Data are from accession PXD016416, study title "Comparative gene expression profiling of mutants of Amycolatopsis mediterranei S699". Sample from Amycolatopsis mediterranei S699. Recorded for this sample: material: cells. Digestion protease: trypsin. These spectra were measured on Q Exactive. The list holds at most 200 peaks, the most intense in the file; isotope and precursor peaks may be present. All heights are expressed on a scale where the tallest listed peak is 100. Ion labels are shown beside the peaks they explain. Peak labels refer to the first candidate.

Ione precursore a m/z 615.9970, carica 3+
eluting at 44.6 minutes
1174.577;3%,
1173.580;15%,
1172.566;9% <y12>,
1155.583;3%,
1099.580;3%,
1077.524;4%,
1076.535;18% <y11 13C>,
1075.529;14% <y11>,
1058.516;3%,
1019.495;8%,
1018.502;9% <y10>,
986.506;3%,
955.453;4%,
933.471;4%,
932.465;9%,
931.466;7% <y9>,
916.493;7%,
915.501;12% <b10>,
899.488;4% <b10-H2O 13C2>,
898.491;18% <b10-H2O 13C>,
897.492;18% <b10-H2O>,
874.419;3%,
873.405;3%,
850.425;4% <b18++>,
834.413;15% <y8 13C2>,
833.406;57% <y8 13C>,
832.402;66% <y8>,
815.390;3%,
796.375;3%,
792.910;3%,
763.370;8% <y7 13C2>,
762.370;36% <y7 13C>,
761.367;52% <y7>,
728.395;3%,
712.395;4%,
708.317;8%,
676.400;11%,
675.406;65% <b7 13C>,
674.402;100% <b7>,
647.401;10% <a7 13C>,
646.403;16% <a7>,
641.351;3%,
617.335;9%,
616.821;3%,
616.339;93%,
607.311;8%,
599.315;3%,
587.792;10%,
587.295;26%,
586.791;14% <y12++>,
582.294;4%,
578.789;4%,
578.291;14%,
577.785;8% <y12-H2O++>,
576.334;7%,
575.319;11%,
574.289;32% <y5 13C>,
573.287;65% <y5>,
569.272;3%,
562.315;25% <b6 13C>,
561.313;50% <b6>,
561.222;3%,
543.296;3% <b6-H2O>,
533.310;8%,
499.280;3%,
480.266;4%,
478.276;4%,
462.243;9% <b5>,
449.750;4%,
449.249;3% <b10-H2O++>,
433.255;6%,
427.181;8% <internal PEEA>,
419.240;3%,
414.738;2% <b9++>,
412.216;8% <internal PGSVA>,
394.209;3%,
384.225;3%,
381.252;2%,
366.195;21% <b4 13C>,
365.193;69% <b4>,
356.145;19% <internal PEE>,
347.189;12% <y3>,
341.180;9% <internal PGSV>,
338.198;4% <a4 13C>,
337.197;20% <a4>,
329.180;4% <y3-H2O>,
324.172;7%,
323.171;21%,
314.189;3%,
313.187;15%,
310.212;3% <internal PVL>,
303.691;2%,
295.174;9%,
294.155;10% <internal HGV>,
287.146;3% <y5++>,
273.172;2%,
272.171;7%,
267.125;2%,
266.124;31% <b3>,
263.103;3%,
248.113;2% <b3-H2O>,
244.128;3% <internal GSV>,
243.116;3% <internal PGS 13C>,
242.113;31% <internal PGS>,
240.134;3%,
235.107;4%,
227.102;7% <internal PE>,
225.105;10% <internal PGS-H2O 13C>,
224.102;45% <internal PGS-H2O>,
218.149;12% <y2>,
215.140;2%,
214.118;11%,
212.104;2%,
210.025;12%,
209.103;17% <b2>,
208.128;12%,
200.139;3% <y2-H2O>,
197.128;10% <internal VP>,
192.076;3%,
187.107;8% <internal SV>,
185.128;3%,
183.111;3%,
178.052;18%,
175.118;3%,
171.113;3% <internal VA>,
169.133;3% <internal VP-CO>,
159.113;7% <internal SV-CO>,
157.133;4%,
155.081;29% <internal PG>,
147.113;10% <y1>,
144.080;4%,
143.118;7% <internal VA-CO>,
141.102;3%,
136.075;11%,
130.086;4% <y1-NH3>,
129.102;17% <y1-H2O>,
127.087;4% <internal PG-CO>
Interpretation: AHGVPVLPGSVASTPEEAK, probability 99%
Calculated mass: 1844.9632 Da
Precursor mass error: +3.2 ppm
Explained intensity: 70%
Cleavages seen: 15 of 18
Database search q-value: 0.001
Order not fixed by the main ion series: A1-H2, S13-T14, P15-E16